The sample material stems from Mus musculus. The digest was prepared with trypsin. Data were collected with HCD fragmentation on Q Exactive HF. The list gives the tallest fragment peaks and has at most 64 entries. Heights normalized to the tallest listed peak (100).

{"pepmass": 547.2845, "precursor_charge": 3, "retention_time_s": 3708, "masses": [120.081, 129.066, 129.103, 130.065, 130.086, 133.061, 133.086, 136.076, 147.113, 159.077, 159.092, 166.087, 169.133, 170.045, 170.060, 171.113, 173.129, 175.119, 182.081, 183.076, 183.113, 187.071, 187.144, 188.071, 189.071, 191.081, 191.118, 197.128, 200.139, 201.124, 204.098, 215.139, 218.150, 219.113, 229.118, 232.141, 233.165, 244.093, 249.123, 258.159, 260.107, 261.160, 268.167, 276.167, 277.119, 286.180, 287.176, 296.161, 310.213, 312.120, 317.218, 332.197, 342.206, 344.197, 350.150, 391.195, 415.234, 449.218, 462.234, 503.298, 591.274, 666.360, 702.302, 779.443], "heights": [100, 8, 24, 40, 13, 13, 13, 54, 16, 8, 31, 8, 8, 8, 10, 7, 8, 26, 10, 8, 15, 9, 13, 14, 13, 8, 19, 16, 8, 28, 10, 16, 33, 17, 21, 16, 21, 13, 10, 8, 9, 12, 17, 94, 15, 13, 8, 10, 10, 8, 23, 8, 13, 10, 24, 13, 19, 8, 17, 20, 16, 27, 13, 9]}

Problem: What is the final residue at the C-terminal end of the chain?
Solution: Lysine, symbol K.

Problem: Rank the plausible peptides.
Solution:
  LDIFEDQLYWVAK 99%

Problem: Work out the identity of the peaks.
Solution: y1 147.113 | y2 218.150 | y3 317.218 | y4 503.298 | y5 666.360 | y6 779.443 | b2 229.118 | b3 342.206 | y1-H2O 129.103 | y1-NH3 130.086 | y2-H2O 200.139 | a2 201.124 | internal YWV 449.218 | imm. F 120.081 | imm. Y 136.076 | imm. W 159.092

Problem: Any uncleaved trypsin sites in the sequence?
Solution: Zero.

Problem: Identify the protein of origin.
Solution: Low-density lipoprotein receptor-related protein 2 (Lrp2, A2ARV4), residues 4279 to 4291.